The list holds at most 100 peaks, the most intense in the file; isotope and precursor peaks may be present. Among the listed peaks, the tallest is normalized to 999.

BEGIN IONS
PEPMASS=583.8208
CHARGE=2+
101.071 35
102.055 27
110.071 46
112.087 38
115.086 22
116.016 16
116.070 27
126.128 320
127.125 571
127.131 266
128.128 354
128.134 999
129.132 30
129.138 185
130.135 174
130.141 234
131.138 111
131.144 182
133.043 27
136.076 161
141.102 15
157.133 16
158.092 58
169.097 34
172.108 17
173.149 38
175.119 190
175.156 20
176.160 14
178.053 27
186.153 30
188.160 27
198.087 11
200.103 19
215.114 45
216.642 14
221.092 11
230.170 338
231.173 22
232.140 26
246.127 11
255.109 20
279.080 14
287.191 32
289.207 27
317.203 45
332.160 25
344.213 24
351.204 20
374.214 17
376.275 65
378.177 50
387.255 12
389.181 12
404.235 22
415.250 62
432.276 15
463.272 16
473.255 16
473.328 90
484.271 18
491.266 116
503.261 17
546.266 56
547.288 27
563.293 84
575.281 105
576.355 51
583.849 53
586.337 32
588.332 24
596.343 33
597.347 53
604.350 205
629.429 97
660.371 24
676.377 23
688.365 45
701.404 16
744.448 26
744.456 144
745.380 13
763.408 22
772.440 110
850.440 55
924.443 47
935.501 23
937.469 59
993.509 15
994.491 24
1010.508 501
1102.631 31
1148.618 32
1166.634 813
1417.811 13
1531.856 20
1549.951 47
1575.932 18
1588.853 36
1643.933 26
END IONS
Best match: [TMT6plex]-SSSLPAYGR
Certainty: high
Other contenders: nothing close
Monoisotopic mass: 1165.6294 Da
Explained intensity: 72%
Bond coverage: 8 of 8
Protein's organism: Homo sapiens
Neutral mass: 1165.627 Da
Stretches of unproven order: none
Annotated peaks: 128.13: reporter ion; 1166.63: parent; 127.13: reporter ion; 128.13: reporter ion; 230.17: cleaved tag; 126.13: reporter ion; 127.13: reporter ion; 130.14: reporter ion; 604.35: b4; 175.12: y1; 129.14: reporter ion; 131.14: reporter ion; 130.14: reporter ion; 136.08: imm. Y; 491.27: b3; 131.14: reporter ion; 772.44: b6; 563.29: y5; 158.09: y1-NH3; 546.27: y5-NH3; 850.44: y8; 576.36: a4; 378.18: y3-NH3; 317.20: b1; 215.11: y2-NH3; 112.09: imm. R-NH3; 586.34: b4-H2O; 129.13: reporter ion; 289.21: a1; 744.45: a6; 232.14: y2; 332.16: int(PAY); 676.38: y6; 935.50: b7; 763.41: y7; 231.17: cleaved tag 13C; 404.24: b2; 701.40: b5; 473.26: b3-H2O; 463.27: a3; 389.18: int(PAYG)

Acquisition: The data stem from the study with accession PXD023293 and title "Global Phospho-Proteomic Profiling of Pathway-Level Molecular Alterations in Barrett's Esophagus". The sample was prepared from Homo sapiens. Conditions of this sample: material: esophageal biopsy; multiplexed: Barrett's esophagus, paired adjacent normal and non-Barrett's control biopsies. For digestion, trypsin was used. Tandem mass spectra were obtained on Q Exactive HF-X. Charge deconvolution was applied to those fragments whose charge was readable.